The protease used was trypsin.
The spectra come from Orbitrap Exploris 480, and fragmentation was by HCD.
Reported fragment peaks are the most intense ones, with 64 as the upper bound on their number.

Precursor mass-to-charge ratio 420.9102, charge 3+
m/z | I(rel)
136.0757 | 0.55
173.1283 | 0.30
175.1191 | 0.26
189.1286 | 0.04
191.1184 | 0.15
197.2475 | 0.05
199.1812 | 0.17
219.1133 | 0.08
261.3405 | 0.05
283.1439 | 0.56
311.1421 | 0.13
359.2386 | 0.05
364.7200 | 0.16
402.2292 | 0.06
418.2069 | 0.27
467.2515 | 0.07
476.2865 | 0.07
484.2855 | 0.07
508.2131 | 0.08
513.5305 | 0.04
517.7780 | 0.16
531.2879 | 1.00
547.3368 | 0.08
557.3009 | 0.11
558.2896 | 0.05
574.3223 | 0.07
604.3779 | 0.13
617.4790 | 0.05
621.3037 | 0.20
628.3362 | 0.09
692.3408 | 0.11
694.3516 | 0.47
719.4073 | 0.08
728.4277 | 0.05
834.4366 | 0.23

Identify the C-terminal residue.
R, arginine.

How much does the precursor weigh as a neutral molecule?
That works out to 1259.709 Da: (m/z − 1.00728) × 3.

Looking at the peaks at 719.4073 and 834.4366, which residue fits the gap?
Gap: 115.0293 | Match: aspartate (D) | Residue mass: 115.0269

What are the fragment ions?
175.1191	y1
199.1812	a2
467.2515	y8++
476.2865	y4
517.7780	y9++
574.3223	y10++
604.3779	y5
719.4073	y6
834.4366	y7

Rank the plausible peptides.
  IITVDDKTSLR | secure

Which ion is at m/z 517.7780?
The peak at m/z 517.7780 is the ion y9++, which here means the last 9 residues (TVDDKTSLR), charge 2+.

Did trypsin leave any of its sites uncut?
1 missed: after K7.